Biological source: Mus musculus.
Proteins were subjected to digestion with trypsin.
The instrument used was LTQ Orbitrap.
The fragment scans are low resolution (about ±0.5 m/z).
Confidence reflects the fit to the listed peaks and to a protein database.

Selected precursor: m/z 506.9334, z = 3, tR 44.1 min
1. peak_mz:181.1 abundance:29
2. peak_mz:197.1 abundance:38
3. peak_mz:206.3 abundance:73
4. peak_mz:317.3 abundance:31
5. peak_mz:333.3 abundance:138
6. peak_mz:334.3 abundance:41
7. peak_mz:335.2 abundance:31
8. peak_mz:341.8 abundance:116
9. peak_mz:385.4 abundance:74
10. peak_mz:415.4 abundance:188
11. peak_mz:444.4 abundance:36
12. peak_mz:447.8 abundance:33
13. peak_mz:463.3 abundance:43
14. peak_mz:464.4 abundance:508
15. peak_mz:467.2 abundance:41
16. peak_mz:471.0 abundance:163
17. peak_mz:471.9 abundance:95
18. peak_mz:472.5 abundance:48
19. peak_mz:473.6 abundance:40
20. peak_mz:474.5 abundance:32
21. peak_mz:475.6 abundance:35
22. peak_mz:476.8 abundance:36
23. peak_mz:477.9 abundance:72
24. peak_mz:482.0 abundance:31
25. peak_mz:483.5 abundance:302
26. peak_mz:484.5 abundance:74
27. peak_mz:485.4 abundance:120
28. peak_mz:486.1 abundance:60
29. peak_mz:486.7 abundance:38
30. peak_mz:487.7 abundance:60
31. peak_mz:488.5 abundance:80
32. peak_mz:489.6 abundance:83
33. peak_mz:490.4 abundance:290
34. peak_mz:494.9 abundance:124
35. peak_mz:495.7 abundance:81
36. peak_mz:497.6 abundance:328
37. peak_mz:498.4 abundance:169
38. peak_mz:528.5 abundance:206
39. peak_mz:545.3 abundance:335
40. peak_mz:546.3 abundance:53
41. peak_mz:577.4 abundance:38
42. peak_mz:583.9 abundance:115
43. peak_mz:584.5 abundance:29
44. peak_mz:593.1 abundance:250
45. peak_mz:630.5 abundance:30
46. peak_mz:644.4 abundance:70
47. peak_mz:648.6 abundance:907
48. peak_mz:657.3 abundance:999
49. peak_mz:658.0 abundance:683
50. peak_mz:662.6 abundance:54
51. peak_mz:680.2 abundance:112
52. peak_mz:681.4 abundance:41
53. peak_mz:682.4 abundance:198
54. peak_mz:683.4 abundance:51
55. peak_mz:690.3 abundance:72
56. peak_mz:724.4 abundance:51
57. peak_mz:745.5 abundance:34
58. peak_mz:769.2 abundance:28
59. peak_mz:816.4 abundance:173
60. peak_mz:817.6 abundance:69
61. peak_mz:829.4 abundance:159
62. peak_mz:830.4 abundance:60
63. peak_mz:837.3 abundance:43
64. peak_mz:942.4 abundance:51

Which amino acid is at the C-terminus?
Arginine, symbol R.

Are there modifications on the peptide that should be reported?
Yes, modified as follows: a heavy SILAC label on K2, carbamidomethylation on C9 and a heavy SILAC label on R12.

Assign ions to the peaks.
ion	m/z
y1	181.1
b2	206.3
y5(2+)	341.8
y3	385.4
y6(2+)	415.4
b4	464.4
y11(3+)	483.5
y8(2+)	528.5
y4	545.3
y4 isotope	546.3
b5	577.4
y9-H2O(2+)	583.9
y9(2+)	593.1
y10-H2O(2+)	648.6
y10(2+)	657.3
y5	682.4
y5 isotope	683.4
y11(2+)	724.4
y6	829.4
y6 isotope	830.4
y7	942.4

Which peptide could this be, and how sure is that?
AK[Label:13C(6)]EELIFHC[Carbamidomethyl]GFR[Label:13C(6)], probability 99%

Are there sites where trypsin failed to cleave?
Missed sites: 0.

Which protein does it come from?
Pre-rRNA-processing protein TSR1 homolog (Tsr1, Q5SWD9), residues 609 to 620.

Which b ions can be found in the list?
b2, b4 and b5.

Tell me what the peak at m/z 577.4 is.
It is b5 at m/z 577.4: the first 5 residues (AKEEL), charge 1+.